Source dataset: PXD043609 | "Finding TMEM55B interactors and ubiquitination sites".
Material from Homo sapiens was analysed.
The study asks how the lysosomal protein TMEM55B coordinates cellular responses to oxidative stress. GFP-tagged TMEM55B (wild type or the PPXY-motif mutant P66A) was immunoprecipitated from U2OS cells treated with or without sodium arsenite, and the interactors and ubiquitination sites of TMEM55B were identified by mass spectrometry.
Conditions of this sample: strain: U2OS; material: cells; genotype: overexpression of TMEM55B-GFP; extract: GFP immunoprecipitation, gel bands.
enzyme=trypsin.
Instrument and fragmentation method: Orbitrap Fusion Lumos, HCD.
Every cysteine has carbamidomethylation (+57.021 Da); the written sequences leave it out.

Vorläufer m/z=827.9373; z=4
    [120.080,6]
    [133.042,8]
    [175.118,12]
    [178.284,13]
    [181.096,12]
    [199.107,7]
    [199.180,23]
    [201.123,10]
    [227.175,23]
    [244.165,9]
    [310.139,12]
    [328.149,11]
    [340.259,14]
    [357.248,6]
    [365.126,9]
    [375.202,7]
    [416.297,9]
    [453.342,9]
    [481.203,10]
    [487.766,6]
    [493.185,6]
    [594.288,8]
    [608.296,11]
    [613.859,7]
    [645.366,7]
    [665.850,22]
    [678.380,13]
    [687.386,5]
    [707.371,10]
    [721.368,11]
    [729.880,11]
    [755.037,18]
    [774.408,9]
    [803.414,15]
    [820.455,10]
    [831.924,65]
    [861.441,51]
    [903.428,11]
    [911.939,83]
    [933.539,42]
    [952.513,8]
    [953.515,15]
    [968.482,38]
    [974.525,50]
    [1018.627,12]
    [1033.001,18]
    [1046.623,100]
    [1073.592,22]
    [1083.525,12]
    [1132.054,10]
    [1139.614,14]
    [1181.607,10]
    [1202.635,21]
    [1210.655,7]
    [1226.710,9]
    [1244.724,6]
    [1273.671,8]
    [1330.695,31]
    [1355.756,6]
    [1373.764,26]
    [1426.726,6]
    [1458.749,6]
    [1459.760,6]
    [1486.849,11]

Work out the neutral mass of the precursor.
That works out to 3307.720 Da: (m/z − 1.00728) × 4.

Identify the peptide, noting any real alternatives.
LLILIHDDLPTELCGFQGAEVLSENDLKR
Posterior probability: 99%

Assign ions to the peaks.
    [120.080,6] [imm(F)]
    [133.042,8] [imm(C(cam))]
    [175.118,12] [y1]
    [178.284,13] [unknown]
    [181.096,12] [internal PT-H2O]
    [199.107,7] [internal PT]
    [199.180,23] [a2]
    [201.123,10] [internal LS]
    [227.175,23] [b2]
    [244.165,9] [unknown]
    [310.139,12] [internal PTE-H2O]
    [328.149,11] [internal PTE]
    [340.259,14] [b3]
    [357.248,6] [unknown]
    [365.126,9] [internal CGF]
    [375.202,7] [unknown]
    [416.297,9] [y3]
    [453.342,9] [b4]
    [481.203,10] [internal IHDD]
    [487.766,6] [y8++]
    [493.185,6] [internal CGFQ]
    [594.288,8] [unknown]
    [608.296,11] [y16+++]
    [613.859,7] [b11-H2O++]
    [645.366,7] [y5]
    [665.850,22] [y12++]
    [678.380,13] [b12-H2O++]
    [687.386,5] [b12++]
    [707.371,10] [unknown]
    [721.368,11] [y13-NH3++]
    [729.880,11] [y13++]
    [755.037,18] [y20+++]
    [774.408,9] [y6]
    [803.414,15] [y14++]
    [820.455,10] [unknown]
    [831.924,65] [y15++]
    [861.441,51] [y7]
    [903.428,11] [y16-NH3++]
    [911.939,83] [y16++]
    [933.539,42] [b8]
    [952.513,8] [unknown]
    [953.515,15] [unknown]
    [968.482,38] [y17++]
    [974.525,50] [y8]
    [1018.627,12] [a9]
    [1033.001,18] [y18++]
    [1046.623,100] [b9]
    [1073.592,22] [y9]
    [1083.525,12] [y19++]
    [1132.054,10] [y20++]
    [1139.614,14] [unknown]
    [1181.607,10] [unknown]
    [1202.635,21] [y10]
    [1210.655,7] [unknown]
    [1226.710,9] [b11-H2O]
    [1244.724,6] [b11]
    [1273.671,8] [y11]
    [1330.695,31] [y12]
    [1355.756,6] [b12-H2O]
    [1373.764,26] [b12]
    [1426.726,6] [unknown]
    [1458.749,6] [y13]
    [1459.760,6] [y13 iso1]
    [1486.849,11] [b13]

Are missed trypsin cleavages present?
The sequence shows 1: after K28.

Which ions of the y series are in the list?
y1, y3, y5, y6, y7, y8, y9, y10, y11, y12, y13, y14, y15, y16, y17, y18, y19 and y20.

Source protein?
Rho guanine nucleotide exchange factor 40 (ARHGEF40, Q8TER5), residues 623 to 651.